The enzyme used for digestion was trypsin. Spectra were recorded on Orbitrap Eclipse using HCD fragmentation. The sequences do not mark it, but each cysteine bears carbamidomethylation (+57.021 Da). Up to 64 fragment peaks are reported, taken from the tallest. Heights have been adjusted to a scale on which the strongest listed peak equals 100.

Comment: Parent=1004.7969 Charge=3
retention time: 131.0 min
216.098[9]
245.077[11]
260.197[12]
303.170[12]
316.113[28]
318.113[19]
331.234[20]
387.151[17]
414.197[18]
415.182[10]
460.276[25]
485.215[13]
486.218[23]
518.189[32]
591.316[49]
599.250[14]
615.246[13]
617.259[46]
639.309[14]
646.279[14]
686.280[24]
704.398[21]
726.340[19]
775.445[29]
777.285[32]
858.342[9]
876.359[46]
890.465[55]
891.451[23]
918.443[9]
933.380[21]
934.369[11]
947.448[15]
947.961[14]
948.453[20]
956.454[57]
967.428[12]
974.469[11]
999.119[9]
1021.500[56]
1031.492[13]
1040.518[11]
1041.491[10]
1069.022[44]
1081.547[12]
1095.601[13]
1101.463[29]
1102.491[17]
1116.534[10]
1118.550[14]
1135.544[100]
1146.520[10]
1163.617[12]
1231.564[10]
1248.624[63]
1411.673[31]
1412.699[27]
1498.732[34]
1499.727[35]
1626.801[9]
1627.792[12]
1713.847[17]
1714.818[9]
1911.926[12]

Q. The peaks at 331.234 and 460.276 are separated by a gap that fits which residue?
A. Between the peaks lies a gap of 129.042, matching glutamate (E), for which the residue mass is 129.043.

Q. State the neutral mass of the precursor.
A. Evaluating 3 × (m/z − 1.00728) gives 3011.369 Da.

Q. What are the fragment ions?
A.
260.197: y2
331.234: y3
460.276: y4
591.316: y5
704.398: y6
775.445: y7
890.465: y8
1021.500: y9
1135.544: y10
1248.624: y11
1411.673: y12
1498.732: y13
1626.801: y14
1713.847: y15
1911.926: y17
956.454: y17++
1040.518: y19++
1069.022: y20++
1118.550: y21++
318.113: b3
518.189: b5
617.259: b6
777.285: b7
876.359: b8
933.380: b9
1101.463: b11
947.448: y17-H2O++
947.961: y17-NH3++
1031.492: y19-H2O++
599.250: b6-H2O
858.342: b8-H2O
999.119: prec-NH3+++
216.098: internal-SQ
245.077: internal-DE
316.113: internal-ADE
387.151: internal-ADEA
414.197: internal-PTSQ
415.182: internal-DEAV
1499.727: y13 isotope
1627.792: y14 isotope

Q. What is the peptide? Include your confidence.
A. {"MADEAVCVGPAPTSQSYLNMDAIMEAIK": "99%"}

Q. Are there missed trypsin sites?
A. Count: 0.

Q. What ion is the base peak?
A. The peak at m/z 1135.544 comes from y10, that is, the last 10 residues (NMDAIMEAIK), charge 1+.